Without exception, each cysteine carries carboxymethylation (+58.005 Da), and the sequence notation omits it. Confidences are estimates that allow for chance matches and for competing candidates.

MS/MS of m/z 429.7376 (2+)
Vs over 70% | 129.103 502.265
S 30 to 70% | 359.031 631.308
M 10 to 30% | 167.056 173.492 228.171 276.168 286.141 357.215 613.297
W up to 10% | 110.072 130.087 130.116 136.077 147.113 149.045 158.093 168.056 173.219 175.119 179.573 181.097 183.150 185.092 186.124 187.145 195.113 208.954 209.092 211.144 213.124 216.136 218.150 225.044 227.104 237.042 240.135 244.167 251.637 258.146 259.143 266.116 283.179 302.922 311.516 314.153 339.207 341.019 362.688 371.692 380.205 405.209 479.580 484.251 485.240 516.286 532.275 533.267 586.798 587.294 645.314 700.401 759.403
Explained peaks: y4+ (502.265), y5+ (631.308), y2+ (276.168), b3+ (357.215), y5-H2O+ (613.297), b2+ (228.171), y1+ (175.119), KE-H2O internal (240.135), y6++ (380.205), y6+ (759.403), y4-NH3+ (485.240), y6-NH3++ (371.692), y2-NH3+ (259.143), y1-NH3+ (158.093), b3-H2O+ (339.207), y4++ (251.637), y3+ (405.209), KE internal (258.146), EP-H2O internal (209.092), y4-H2O+ (484.251), EP internal (227.104), b2-NH3+ (211.144)
Call: VKEPETR
Match probability: 99%
Mods: none | Chemical formula: C36H63N11O13 | Calculated monoisotopic mass: 857.4607 Da | Mass error: -0.0 ppm | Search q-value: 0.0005 | Protein match: Lysine-rich nucleolar protein 1 (KNOP1, Q1ED39) | Residues: 22-28 | Taxon: Homo sapiens | Neutral mass: 857.461 Da | Termini: one end was not made by the enzyme | Residues whose order the peaks leave open: none

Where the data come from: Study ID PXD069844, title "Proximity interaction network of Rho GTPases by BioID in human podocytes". The specimen is from Homo sapiens. Sample conditions: material: immortalized podocytes, streptavidin pulldown; treatment: BioID bait Rac1; genotype: nucleotide-free mutant. Proteins were digested with trypsin. Measurements were performed with Orbitrap Fusion as the instrument.